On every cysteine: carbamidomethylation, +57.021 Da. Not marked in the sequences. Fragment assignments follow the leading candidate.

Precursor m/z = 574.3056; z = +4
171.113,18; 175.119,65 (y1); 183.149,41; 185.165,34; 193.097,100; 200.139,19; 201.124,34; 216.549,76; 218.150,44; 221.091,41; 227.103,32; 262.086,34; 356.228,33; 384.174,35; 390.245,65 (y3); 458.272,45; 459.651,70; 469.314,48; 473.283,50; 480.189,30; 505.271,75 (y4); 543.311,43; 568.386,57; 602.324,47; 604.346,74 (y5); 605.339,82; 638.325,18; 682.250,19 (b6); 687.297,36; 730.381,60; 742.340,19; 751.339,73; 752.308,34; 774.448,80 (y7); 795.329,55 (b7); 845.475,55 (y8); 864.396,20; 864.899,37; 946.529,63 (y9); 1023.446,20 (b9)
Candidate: SNDNHNIVELLVTAGIVN[Deamidated]SKR (confidence 98%)
Monoisotopic mass: 2293.2026 Da
Precursor mass error: -4.1 ppm
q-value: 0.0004
Organism: Streptococcus mutans
Measured neutral mass: 2293.193 Da
Stretches of unproven order: S1-N6, V8-E9, L10-V12, G15-I16, S19-K20

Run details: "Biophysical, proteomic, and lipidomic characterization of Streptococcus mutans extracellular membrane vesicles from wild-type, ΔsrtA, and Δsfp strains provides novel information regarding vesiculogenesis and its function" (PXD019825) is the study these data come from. organism=Streptococcus mutans serotype C. Sample details: material: cytoplasmic membrane; medium: Terleckyj defined medium; genotype: srtA deletion. The peptides come from proteins digested with trypsin. Which instrument? Q Exactive HF.